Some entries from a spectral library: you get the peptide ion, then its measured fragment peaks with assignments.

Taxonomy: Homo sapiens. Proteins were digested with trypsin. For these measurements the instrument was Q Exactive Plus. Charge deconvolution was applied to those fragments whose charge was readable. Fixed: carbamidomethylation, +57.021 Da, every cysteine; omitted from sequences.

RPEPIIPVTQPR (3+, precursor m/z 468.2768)
102.055  2 (E immonium)
109.844  2
110.072  5
115.571  2
120.081  24
129.102  24
130.086  2
136.076  6
147.113  11
158.721  13
169.134  9 (int(PV-CO))
170.063  3
171.111  4
172.355  2
175.119  3 (y1+)
187.499  2
197.129  3 (int(PV))
216.064  6
272.170  3 (y2+)
308.040  2
317.172  3
323.666  3
326.115  2
367.210  3
369.328  2
385.195  12
409.661  4
420.226  4
428.288  4
437.154  3
451.255  18
461.568  4
478.722  2
501.276  19 (y4+)
503.286  3
504.240  6
535.053  3
536.275  4
565.343  7 (a5+)
593.339  61 (b5+)
600.344  6 (y5+)
633.337  3
634.917  10
635.351  11
660.345  4
672.331  16
678.422  4
697.399  100 (y6+)
706.422  22 (b6+)
750.003  3
P(correct): 99%